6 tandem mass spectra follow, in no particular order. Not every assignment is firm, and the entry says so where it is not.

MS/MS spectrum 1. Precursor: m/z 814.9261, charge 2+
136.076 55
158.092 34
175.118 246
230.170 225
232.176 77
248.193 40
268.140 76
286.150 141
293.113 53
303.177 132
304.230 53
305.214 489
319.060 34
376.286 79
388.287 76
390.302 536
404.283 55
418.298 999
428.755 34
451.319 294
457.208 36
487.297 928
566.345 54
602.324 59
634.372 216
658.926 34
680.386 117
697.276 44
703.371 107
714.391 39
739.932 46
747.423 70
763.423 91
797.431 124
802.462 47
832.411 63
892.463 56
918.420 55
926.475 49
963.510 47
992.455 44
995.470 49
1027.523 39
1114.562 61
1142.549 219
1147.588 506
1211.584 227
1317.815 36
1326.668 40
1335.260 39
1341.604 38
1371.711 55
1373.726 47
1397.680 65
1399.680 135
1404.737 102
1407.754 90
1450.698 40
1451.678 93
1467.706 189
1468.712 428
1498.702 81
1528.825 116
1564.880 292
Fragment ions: 487.30 -> y4; 305.21 -> cleaved tag; 175.12 -> y1; 1142.55 -> b6; 634.37 -> b2; 286.15 -> y2-NH3; 303.18 -> y2; 797.43 -> b3; 703.37 -> y6; 832.41 -> y7; 1114.56 -> a6; 602.32 -> y5; 136.08 -> imm. Y; 995.47 -> y8; 926.48 -> b4; 1326.67 -> b8; 1027.52 -> b5; 158.09 -> y1-NH3
Candidates, best first:
  (tmtpro)-TK(succ)YETDAIQR (90%)
Modified residues: a TMTpro tag on the N-terminus and succinylation on K2
Residues the ladder does not order: T1-K2, A7-I8

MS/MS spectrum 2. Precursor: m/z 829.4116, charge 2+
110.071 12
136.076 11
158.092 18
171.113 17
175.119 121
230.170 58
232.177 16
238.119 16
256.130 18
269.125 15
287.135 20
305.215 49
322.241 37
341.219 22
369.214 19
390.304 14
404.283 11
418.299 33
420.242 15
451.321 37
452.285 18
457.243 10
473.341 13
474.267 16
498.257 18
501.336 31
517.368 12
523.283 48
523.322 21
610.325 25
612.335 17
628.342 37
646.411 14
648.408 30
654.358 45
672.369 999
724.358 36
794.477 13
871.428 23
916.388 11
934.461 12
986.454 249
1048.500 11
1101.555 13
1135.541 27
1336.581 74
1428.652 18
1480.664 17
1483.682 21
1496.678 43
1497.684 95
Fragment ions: 672.37 -> y6; 986.45 -> b5; 175.12 -> y1; 305.22 -> cleaved tag; 523.28 -> b1; 654.36 -> y6-H2O; 724.36 -> b3; 1135.54 -> y10; 871.43 -> b4; 287.14 -> y2-NH3; 369.21 -> int PTGL; 256.13 -> int PTG; 158.09 -> y1-NH3; 498.26 -> int PTGLE; 171.11 -> int GL; 238.12 -> int PTG-H2O; 474.27 -> y4; 934.46 -> y8; 1048.50 -> y9; 457.24 -> y4-NH3
Candidates, best first:
  (tmtpro)-W(diox)SNFDPTGLER (90%)
Modified residues: a TMTpro tag on the N-terminus and dioxidation on W1
Taxon: Mus musculus
Residues the ladder does not order: P6-T7, G8-E10

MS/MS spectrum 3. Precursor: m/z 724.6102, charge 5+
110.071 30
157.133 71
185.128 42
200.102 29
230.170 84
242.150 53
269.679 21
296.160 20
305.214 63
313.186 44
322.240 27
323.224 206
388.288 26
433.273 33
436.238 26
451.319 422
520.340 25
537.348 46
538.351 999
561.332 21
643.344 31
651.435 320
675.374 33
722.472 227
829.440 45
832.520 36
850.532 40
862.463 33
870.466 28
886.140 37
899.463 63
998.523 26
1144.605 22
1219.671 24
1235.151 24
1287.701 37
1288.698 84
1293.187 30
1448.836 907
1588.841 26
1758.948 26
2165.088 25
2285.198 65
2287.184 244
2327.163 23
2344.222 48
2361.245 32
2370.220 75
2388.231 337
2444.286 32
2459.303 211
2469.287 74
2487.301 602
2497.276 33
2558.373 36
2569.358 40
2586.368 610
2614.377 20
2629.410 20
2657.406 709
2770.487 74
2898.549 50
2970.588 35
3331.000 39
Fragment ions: 538.35 -> y2; 451.32 -> y1; 651.44 -> y3; 305.21 -> cleaved tag; 242.15 -> int LGA; 520.34 -> y2-H2O; 269.68 -> y2++
Candidates, best first:
  (tmtpro)-RRFVMPELPLGASVAAEDGSVQ(deam)PRPLSK(tmtpro) with an M+2 precursor (30%)
  (tmtpro)-RRFVMPELPLGASVAAEDGSVQPRPLSK(tmtpro) with an M+3 precursor (5%)
  none of these (65%)
A deamidated peptide is hard to tell from a heavier isotope of the unmodified one.

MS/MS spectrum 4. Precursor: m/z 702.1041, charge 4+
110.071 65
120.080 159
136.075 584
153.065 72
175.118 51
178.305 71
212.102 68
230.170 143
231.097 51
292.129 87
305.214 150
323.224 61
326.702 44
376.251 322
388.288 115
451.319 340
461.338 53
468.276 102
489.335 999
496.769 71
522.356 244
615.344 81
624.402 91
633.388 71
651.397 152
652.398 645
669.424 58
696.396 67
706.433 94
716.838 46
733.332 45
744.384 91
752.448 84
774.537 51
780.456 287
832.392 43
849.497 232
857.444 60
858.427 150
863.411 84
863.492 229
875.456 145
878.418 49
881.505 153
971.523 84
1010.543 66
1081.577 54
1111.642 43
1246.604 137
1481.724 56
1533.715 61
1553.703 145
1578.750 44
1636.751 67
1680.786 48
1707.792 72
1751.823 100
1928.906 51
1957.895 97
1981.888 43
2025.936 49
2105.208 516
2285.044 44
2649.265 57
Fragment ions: 489.34 -> b2; 652.40 -> b3; 136.08 -> imm. Y; 451.32 -> y1; 376.25 -> b1; 780.46 -> b4; 522.36 -> y2; 849.50 -> y5; 863.49 -> b5-H2O; 120.08 -> imm. F; 881.51 -> b5; 651.40 -> y3; 305.21 -> cleaved tag; 1553.70 -> b11; 624.40 -> a3; 292.13 -> int YQ; 752.45 -> y4; 1707.79 -> y12-NH3; 633.39 -> y3-H2O; 1010.54 -> b6; 1081.58 -> b7; 461.34 -> a2; 231.10 -> int TE; 2025.94 -> y15
Candidates, best first:
  (tmtpro)-ALYQTEAFTADFQQPTEAK(tmtpro), carrying a calcium ion in place of two protons (+37.947 Da) at an undetermined site (90%)
Taxon: Mus musculus

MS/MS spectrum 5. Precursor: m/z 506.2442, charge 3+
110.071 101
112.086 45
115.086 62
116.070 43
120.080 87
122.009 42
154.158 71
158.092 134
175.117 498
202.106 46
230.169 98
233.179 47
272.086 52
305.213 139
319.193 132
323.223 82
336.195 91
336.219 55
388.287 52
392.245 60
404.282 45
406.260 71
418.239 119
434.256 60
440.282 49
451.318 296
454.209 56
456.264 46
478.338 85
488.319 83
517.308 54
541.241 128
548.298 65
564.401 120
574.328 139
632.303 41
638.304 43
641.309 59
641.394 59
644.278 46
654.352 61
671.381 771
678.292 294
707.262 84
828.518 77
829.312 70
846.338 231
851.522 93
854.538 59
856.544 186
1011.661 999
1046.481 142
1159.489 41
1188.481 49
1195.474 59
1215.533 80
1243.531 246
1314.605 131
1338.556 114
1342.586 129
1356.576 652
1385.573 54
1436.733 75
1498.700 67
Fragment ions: 671.38 -> y7; 175.12 -> y1; 1243.53 -> b9; 846.34 -> b4; 1046.48 -> y10-NH3; 574.33 -> y6; 305.21 -> cleaved tag; 158.09 -> y1-NH3; 541.24 -> b2; 418.24 -> y4; 336.20 -> y7++; 1215.53 -> a9; 829.31 -> b4-NH3; 654.35 -> y7-NH3; 454.21 -> b1; 517.31 -> y5; 112.09 -> imm. R-NH3
Candidates, best first:
  [+304.2071]-C[+45.9877]SC[+45.9877]RPGVSGVR (90%)
Taxon: Mus musculus

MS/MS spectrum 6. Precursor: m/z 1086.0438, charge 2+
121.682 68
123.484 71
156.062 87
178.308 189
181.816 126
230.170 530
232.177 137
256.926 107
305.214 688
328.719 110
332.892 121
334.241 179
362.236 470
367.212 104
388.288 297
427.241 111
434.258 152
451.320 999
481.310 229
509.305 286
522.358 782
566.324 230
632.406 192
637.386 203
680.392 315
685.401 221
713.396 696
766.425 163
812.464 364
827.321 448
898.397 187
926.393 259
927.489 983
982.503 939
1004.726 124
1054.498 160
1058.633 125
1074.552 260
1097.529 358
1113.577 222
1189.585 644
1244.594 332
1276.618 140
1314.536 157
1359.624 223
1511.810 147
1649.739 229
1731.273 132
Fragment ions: 451.32 -> y1; 927.49 -> b6; 982.50 -> y6; 522.36 -> y2; 713.40 -> b4; 305.21 -> cleaved tag; 1189.59 -> b8; 362.24 -> b1; 812.46 -> b5; 1097.53 -> y7; 1244.59 -> y8; 509.31 -> b2; 1074.55 -> b7; 566.32 -> b3; 481.31 -> a2; 1649.74 -> b12; 1359.62 -> y9; 685.40 -> a4; 637.39 -> y3; 334.24 -> a1; 766.43 -> y4; 1276.62 -> b9
Candidates, best first:
  (tmtpro)-GFGFVDFN(deam)SEEDAK(tmtpro) (99%)
Modified residues: a TMTpro tag on the N-terminus, deamidation on N8 and a TMTpro tag on K14
Taxon: Mus musculus
Residues the ladder does not order: none

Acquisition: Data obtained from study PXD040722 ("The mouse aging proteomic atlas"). Organism of origin: Mus musculus. Proteolytic enzyme: trypsin. Source instrument: Orbitrap Fusion Lumos.